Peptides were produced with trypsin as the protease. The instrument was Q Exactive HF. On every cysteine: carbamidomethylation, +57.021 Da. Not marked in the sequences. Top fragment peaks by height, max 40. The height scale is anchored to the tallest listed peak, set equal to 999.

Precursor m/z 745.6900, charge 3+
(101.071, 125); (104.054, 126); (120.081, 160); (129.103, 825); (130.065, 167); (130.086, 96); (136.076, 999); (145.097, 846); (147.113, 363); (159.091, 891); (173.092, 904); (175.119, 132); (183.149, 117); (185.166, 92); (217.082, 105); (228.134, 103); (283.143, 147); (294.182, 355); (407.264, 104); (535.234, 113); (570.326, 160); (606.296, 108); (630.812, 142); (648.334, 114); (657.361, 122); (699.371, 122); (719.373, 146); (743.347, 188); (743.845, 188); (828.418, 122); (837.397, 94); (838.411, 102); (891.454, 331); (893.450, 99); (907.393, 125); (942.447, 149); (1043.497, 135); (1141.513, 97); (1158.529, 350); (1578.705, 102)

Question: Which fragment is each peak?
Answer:
y(1)	147.113
y(2)	294.182
y(3)	407.264
y(4)	570.326
y(5)	699.371
y(6)	828.418
y(7)	942.447
y(8)	1043.497
y(9)	1158.529
y(12)	1578.705
b(2)	173.092
b(7)	657.361
b(9)	891.454
y(1)-H2O	129.103
y(1)-NH3	130.086
y(9)-NH3	1141.513
a(2)	145.097
internal-DT	217.082
imm F	120.081
imm Y	136.076
imm W	159.091

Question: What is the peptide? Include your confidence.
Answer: TALGDKAYAWDTNEEYLFK
Probability: 0.99
Other possibilities: none

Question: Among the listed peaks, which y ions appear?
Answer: y1, y2, y3, y4, y5, y6, y7, y8, y9 and y12.